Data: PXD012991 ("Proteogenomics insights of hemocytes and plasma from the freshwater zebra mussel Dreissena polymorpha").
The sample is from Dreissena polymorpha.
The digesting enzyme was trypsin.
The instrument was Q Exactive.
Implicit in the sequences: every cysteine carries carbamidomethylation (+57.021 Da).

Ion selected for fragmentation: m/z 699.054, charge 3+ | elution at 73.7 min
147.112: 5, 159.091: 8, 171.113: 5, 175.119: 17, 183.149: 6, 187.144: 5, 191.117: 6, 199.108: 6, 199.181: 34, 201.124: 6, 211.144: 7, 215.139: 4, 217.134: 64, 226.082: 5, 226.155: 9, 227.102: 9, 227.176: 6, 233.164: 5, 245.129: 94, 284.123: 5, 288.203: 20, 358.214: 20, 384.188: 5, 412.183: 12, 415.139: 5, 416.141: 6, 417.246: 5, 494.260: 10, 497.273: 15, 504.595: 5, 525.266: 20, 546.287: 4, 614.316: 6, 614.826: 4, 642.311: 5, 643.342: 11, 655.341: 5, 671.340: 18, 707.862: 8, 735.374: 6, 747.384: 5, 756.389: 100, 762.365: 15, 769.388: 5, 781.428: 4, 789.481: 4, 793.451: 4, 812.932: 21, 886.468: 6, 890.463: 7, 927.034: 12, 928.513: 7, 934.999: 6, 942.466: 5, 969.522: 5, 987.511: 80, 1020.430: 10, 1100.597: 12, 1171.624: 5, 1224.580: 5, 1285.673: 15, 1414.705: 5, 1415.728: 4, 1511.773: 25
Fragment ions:
y14^2+	756.389
internal PF	245.129
y8	987.511
internal PF-CO	217.134
a2	199.181
y14	1511.773
y15^2+	812.932
internal IPF	358.214
y2	288.203
internal PEGGAL	525.266
y1	175.119
y12	1285.673
y6	762.365
internal PEGGA	412.183
y9	1100.597
y12^2+	643.342
y8^2+	494.260
internal PE	227.102
internal PK	226.155
y13^2+	707.862
y7	890.463
internal IP	211.144
y17^2+	934.999
internal IP-CO	183.149
internal PE-CO	199.108
b2	227.176
y16^2+	886.468
y13	1414.705
y3	417.246
internal PEG	284.123
y14-H2O^2+	747.384
y10	1171.624
y11^2+	614.826
y4	546.287
Rank 1: LIPFLPEGGALPKSEEELR (prob. 99%)
Modifications: none
Theoretical neutral mass: 2094.1361 Da
Intensity explained: 78%
Cleavages seen: 16 of 18
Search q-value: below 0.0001
Precursor neutral mass: 2094.140 Da
Residues whose order the peaks leave open: S14-E15